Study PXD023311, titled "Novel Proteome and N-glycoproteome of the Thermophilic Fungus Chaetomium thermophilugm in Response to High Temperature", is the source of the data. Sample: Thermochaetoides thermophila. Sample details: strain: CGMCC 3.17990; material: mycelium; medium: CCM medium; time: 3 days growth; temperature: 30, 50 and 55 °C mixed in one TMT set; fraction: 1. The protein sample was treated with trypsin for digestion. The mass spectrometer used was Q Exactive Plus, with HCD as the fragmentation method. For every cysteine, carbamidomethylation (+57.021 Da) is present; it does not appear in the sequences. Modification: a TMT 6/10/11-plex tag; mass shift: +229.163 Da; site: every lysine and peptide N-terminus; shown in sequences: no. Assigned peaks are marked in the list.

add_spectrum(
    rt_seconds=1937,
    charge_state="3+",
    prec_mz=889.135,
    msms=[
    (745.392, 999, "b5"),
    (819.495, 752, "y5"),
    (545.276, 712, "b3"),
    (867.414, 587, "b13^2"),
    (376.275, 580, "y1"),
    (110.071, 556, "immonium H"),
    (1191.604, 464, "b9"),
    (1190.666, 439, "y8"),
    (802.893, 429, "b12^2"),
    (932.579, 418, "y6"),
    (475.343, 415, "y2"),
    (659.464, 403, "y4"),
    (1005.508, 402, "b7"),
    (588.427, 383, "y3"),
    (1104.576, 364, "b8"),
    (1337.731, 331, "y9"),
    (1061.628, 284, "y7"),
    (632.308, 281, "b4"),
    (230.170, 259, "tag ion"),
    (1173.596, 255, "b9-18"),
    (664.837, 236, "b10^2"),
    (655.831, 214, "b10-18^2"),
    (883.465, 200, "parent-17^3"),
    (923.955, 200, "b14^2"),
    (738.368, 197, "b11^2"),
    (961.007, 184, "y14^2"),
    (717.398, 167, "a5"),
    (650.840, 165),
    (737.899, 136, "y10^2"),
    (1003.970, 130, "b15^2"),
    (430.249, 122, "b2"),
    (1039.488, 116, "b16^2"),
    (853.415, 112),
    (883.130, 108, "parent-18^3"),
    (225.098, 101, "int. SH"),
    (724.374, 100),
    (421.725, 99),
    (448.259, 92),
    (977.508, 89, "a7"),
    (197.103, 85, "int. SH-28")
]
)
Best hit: AEN[Deamidated]SIPYVSHFEELCALVK
Match confidence: 99%
Modified residues: deamidation on N3; Monoisotopic mass: 2664.3875 Da; Matched intensity: 95%; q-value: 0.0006; Protein's organism: Chaetomium thermophilum; Precursor neutral mass: 2664.383 Da